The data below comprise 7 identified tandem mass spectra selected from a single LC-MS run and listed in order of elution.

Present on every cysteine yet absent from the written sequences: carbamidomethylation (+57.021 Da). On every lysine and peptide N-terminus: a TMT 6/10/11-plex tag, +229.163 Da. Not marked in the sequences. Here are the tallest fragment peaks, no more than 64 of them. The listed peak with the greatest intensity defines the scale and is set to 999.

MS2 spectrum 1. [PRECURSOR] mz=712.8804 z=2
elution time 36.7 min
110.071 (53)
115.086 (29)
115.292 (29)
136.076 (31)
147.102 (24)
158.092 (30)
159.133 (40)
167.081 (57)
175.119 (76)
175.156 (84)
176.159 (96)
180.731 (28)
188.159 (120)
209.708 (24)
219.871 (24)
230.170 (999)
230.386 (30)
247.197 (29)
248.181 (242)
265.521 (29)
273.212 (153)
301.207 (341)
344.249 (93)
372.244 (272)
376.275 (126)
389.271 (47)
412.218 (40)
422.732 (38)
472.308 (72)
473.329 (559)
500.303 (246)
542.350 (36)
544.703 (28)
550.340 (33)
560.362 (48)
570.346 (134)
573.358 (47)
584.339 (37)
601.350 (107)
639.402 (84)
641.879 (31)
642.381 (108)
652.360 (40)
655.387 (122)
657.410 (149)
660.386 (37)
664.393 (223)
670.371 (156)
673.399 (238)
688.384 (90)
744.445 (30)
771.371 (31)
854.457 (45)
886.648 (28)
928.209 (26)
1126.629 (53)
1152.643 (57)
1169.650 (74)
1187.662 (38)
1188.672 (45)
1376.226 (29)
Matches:
#1 AAQTS[Phospho]PSPK, 0.90
#2 AAQT[Phospho]SPSPK, 0.05
Same sequence; the site is what is uncertain.
Interpreted peaks (best match): cleaved tag at 230.170, y2 at 473.329, b1 at 301.207, b2 at 372.244, b3 at 500.303, b5-H3PO4 at 670.371, a1 at 273.212, y4 at 657.410, y1 at 376.275, b4 at 601.350, a2 at 344.249, y4-H2O at 639.402, a3 at 472.308, y3 at 560.362, a4 at 573.358, b7-H3PO4 at 854.457, y3-H2O at 542.350

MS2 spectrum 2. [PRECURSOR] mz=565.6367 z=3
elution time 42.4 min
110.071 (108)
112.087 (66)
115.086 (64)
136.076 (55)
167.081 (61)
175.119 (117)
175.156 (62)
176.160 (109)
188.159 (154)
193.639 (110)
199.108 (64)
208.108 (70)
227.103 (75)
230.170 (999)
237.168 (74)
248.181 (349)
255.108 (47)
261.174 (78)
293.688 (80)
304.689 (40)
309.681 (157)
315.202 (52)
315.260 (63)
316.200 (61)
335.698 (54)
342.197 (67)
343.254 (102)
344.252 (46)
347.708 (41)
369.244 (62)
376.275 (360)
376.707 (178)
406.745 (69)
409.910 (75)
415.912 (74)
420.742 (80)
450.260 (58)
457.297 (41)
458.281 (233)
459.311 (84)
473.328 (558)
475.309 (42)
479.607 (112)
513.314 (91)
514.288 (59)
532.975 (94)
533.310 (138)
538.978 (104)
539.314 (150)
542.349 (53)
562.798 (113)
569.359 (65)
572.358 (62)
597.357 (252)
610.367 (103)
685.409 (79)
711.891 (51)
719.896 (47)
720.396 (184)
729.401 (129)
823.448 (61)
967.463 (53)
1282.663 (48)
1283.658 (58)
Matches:
#1 LDRPESQS[Phospho]PK, 0.95
Interpreted peaks: cleaved tag at 230.170, y2 at 473.328, y1 at 376.275, b3-NH3 at 597.357, b2 at 458.281, precursor-H3PO4³⁺ 13C at 533.310, b8-H3PO4²⁺ at 562.798, b1 at 343.254, precursor-H3PO4³⁺ at 532.975, b5²⁺ at 420.742, y2²⁺ at 237.168, Imm-R-NH3 at 112.087, a1 at 315.260, b5-NH3 at 823.448, y3-H3PO4 at 542.349, b4-NH3²⁺ at 347.708

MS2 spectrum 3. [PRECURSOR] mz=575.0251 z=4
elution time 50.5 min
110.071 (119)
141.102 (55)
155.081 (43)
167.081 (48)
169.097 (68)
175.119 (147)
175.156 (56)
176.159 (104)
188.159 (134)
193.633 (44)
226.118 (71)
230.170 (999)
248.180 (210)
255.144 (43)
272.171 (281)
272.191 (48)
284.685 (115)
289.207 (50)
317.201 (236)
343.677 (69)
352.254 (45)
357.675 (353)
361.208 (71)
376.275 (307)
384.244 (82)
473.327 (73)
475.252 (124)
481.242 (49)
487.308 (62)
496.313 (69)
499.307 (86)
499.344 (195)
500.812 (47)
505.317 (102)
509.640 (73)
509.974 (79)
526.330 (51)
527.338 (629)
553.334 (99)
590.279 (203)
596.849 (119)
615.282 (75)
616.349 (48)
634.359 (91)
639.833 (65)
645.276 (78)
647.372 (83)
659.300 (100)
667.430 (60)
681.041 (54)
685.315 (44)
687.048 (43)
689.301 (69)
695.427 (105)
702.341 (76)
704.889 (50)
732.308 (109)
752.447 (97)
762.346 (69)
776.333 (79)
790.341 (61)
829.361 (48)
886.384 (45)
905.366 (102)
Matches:
#1 MNDS[Phospho]MDTSNKEEK picked at isotope +1, 0.99
Interpreted peaks: cleaved tag at 230.170, y1 at 376.275, b3 at 590.279, b2 at 475.252, y6²⁺ at 596.849, b6-H3PO4 at 905.366, y2 at 505.317, b4-H3PO4 at 659.300, y5²⁺ at 553.334, y3 at 634.359, y7²⁺ at 647.372, b1 at 361.208, y4²⁺ at 496.313, y2-H2O at 487.308, b5-H3PO4 at 790.341, y8²⁺ at 704.889, y3-H2O at 616.349

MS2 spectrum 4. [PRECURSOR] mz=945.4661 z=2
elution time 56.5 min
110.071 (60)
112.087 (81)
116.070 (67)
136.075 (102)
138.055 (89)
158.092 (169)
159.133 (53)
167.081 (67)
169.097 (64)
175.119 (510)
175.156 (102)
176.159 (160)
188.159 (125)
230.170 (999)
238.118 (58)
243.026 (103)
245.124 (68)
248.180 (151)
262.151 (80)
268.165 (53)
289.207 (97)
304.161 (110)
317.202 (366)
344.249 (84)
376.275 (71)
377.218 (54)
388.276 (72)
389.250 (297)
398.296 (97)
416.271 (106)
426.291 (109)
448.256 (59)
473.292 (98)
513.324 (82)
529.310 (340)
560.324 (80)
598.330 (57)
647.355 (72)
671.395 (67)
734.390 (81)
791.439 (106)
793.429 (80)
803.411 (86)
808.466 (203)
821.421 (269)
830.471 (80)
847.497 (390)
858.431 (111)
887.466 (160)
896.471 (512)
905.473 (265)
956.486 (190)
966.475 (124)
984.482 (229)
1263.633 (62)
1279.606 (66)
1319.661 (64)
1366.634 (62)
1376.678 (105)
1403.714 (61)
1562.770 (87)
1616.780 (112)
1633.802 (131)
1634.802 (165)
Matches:
#1 SVGSSSSYPIS[Phospho]PAVSR, 0.99
Interpreted peaks: cleaved tag at 230.170, precursor-H3PO4²⁺ at 896.471, y1 at 175.119, b1 at 317.202, y5 at 529.310, b7 at 821.421, b8 at 984.482, y8-H3PO4 at 808.466, a8 at 956.486, y1-NH3 at 158.092, b8-H2O at 966.475, b2 at 416.271, y14-H3PO4 at 1376.678, Imm-Y at 136.075, b3 at 473.292, a1 at 289.207, b7-H2O at 803.411, Imm-R-NH3 at 112.087, b6 at 734.390, b4 at 560.324, y2 at 262.151, a7 at 793.429, a2 at 388.276, b5 at 647.355, y2-NH3 at 245.124, y13-H3PO4 at 1319.661, internal-PA at 169.097, b11-H3PO4 at 1263.633, y6-H3PO4 at 598.330, internal-PAV at 268.165

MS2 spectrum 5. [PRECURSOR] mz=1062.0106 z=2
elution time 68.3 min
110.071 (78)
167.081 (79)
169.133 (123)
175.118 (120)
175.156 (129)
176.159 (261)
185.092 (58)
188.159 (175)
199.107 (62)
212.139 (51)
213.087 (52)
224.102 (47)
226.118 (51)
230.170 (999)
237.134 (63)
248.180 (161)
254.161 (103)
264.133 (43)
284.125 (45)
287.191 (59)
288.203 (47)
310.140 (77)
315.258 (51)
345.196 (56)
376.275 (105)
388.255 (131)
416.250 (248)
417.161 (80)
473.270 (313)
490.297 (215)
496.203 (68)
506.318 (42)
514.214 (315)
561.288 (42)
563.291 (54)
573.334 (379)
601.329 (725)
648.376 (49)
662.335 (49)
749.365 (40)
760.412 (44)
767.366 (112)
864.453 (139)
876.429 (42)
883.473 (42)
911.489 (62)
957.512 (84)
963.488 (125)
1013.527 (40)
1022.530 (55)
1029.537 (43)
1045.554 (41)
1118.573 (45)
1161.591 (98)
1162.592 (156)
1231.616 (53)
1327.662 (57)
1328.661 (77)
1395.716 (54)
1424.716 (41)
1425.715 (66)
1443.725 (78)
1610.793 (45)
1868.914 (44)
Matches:
#1 WGQPPS[Phospho]PTPVPRPPDAD, 0.95
Interpreted peaks: cleaved tag at 230.170, b3 at 601.329, a3 at 573.334, y5 at 514.214, b2 at 473.270, b1 at 416.250, b6-H3PO4 at 864.453, a1 at 388.255, y9 at 963.488, y7 at 767.366, y11 at 1161.591, y4 at 417.161, internal-PPD at 310.140, y13-H3PO4 13C at 1328.661, y5-H2O at 496.203, y14-H3PO4 13C at 1425.715, y13-H3PO4 at 1327.662, internal-PRPPD at 563.291, internal-PDA at 284.125, y14-H3PO4 at 1424.716

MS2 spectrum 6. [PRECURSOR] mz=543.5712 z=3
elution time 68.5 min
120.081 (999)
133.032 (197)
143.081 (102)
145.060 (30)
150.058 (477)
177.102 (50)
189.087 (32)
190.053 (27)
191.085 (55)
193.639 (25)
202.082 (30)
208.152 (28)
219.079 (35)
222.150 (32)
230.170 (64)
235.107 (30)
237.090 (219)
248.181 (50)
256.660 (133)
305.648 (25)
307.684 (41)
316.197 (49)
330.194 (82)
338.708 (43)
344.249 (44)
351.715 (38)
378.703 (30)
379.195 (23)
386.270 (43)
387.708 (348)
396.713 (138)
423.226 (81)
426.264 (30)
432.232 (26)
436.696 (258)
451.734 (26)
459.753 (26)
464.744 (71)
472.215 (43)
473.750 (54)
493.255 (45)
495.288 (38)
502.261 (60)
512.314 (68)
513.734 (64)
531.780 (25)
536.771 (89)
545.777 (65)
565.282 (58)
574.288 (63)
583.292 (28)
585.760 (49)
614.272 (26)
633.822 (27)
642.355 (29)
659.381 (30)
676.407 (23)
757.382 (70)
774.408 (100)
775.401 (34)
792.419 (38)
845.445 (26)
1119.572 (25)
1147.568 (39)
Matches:
#1 RGS[Phospho]FDATGSGFSM, 0.99
Interpreted peaks: Imm-F at 120.081, y1 at 150.058, b5-H3PO4²⁺ at 387.708, b5²⁺ at 436.696, y2 at 237.090, b3-H3PO4²⁺ at 256.660, b5-H3PO4 at 774.408, b4-H3PO4²⁺ at 330.194, b6-H3PO4²⁺ at 423.226, b3-H3PO4 at 512.314, b9-H3PO4²⁺ at 545.777, b7-H2O²⁺ at 513.734, cleaved tag at 230.170, b10-H3PO4²⁺ at 574.288, b8-H3PO4²⁺ at 502.261, b7-H3PO4²⁺ at 473.750, b9-H2O²⁺ at 585.760, b1 at 386.270, b6²⁺ at 472.215, b10-H3PO4 at 1147.568, y2-H2O at 219.079, b2²⁺ at 222.150, b4-H3PO4 at 659.381, internal-GSG at 202.082, internal-GS at 145.060, internal-FS at 235.107, b2-NH3 at 426.264, b10-H2O²⁺ at 614.272, b6-H3PO4 at 845.445, b1²⁺ at 193.639, b3²⁺ at 305.648

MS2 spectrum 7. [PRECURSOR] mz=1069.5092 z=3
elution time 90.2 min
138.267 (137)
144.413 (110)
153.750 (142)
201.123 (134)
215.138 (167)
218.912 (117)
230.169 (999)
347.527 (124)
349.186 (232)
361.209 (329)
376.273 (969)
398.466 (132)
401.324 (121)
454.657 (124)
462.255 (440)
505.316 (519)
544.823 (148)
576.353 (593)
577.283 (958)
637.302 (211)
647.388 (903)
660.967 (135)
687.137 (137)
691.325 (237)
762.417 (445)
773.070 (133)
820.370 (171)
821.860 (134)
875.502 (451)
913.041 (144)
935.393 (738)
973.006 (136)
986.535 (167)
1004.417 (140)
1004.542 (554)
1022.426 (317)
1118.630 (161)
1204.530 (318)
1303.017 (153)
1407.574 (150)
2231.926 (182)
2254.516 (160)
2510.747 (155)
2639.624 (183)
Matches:
#1 MTN[Deamidated]NEDS[Phospho]LSPTSSTLSNLELDAAEK, 0.90
Interpreted peaks: cleaved tag at 230.169, y1 at 376.273, b3 at 577.283, y4 at 647.388, b6 at 935.393, y3 at 576.353, y7 at 1004.542, y2 at 505.316, y6 at 875.502, y5 at 762.417, b2 at 462.255, b1 at 361.209, b9-H3PO4 at 1204.530, b4 at 691.325, b5 at 820.370, y7-H2O at 986.535, internal-TL at 215.138, b7-H3PO4 at 1004.417, internal-LS at 201.123

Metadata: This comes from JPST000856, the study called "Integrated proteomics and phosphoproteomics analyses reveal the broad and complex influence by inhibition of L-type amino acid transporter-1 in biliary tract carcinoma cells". The sample originates from Homo sapiens. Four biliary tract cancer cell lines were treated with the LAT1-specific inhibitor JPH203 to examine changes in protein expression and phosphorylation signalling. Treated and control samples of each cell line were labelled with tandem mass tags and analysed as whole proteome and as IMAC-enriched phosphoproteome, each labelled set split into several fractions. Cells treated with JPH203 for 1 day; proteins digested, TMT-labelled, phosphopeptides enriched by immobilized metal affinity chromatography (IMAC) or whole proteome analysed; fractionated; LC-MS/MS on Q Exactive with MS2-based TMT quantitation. The peptides result from digestion with trypsin. The mass spectrometer used for acquisition was Q Exactive.